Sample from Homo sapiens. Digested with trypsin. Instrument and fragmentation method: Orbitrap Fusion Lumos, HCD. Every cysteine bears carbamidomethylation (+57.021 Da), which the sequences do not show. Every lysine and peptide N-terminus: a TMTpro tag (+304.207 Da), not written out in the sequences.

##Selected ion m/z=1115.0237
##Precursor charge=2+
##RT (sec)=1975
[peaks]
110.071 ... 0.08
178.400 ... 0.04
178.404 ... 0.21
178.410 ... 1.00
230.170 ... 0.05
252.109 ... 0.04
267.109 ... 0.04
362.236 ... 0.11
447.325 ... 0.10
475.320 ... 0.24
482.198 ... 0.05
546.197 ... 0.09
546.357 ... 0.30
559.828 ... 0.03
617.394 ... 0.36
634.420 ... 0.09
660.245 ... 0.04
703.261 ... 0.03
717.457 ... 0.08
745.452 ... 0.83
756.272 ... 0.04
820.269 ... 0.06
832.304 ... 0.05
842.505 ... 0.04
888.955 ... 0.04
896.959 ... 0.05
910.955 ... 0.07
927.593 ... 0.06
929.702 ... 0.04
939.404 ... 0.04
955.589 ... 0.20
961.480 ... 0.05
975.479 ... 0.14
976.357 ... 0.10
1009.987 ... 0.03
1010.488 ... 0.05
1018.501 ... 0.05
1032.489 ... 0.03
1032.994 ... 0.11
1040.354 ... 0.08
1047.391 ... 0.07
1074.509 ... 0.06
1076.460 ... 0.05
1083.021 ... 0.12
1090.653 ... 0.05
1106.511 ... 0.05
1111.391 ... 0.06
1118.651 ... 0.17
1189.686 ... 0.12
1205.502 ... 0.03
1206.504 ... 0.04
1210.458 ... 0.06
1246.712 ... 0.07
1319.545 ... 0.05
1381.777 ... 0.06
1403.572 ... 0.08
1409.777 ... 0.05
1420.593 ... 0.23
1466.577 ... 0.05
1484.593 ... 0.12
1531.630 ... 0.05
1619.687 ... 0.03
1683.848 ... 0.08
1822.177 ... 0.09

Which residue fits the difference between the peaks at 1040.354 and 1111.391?
A difference of 71.037 is observed; it matches alanine (A), residue mass 71.037.

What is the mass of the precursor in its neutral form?
2228.033 Da [(m/z − 1.00728) × 2].

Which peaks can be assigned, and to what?
546.20 = y4, 660.25 = y5 +N, 820.27 = y6 +C, 1040.35 = y8 +GY, 1111.39 = y9 +A, 1484.59 = y12 +PLY, 362.24 = b1 +G, 475.32 = b2 +I, 546.36 = b3 +A, 617.39 = b4 +A, 745.45 = b5 +Q, 842.51 = b6 +P, 955.59 = b7 +L, 1118.65 = b8 +Y, 1189.69 = b9 +A, 1246.71 = b10 +G, 1409.78 = b11 +Y, 1683.85 = b13 +CN, 910.96 = b14++ +H, 975.48 = b15++ +E, 482.20 = y4-CH4SO, 756.27 = y6-CH4SO, 976.36 = y8-CH4SO, 1047.39 = y9-CH4SO, 1210.46 = y10-CH4SO, 1420.59 = y12-CH4SO, 1466.58 = y12-H2O, 1619.69 = y14-CH4SO, 447.33 = a2, 717.46 = a5, 927.59 = a7, 1090.65 = a8, 1381.78 = a11, 1083.02 = p-CH4SO++, 1106.51 = p-NH3++, 252.11 = internal-NH, 267.11 = internal-HE, 110.07 = immonium H

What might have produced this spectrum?
GIAAQPLYAGYCNHENM(+15.99)
Confidence in the match: 99%

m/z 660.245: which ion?
m/z 660.245 represents y5, namely the last 5 residues (NHENM), charge 1+.